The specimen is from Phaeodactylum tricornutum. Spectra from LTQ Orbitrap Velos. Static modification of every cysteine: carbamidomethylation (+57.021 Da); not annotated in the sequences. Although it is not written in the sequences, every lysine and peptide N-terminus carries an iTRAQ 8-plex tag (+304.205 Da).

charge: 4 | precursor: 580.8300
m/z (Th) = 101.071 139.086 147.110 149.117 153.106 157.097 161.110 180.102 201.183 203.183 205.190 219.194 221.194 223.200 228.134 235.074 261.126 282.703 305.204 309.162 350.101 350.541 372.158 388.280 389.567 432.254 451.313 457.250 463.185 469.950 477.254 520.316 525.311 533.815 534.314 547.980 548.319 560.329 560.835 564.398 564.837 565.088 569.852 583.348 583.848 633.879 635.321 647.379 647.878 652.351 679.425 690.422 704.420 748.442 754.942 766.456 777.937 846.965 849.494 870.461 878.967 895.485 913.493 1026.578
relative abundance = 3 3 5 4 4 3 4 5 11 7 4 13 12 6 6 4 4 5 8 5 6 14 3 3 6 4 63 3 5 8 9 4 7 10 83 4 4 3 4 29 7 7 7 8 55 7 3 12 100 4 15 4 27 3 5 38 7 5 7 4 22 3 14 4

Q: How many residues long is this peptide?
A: 13 amino acid residues.

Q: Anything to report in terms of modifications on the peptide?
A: Yes, namely oxidation on M9.

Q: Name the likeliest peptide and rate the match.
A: GDGTKVQIM[+15.9949]SDLK
Certainty: 99%

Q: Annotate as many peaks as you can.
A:
mz,ion
101.071,Imm-Q
228.134,internal VQ
235.074,internal M[+15.9949]S
261.126,internal IM[+15.9949]
282.703,y2(2+)
350.101,internal M[+15.9949]SD
451.313,y1
457.250,y5(2+)
463.185,internal IM[+15.9949]SD
477.254,b2
525.311,b5-H2O(2+)
534.314,b5(2+)
564.398,y2
564.837,precursor-CH4SO(4+)
565.088,precursor-CH4SO(4+) M+1
583.848,b6(2+)
635.321,b4
647.878,b7(2+)
679.425,y3
704.420,b8(2+)
748.442,y4-H2O
766.456,y4
777.937,b9(2+)
849.494,y5-CH4SO
870.461,b11-NH3(2+)
878.967,b11(2+)
895.485,y5-H2O
913.493,y5
1026.578,y6

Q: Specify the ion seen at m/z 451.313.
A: mz=451.313; ion=y1; description=the last residue (K), charge 1+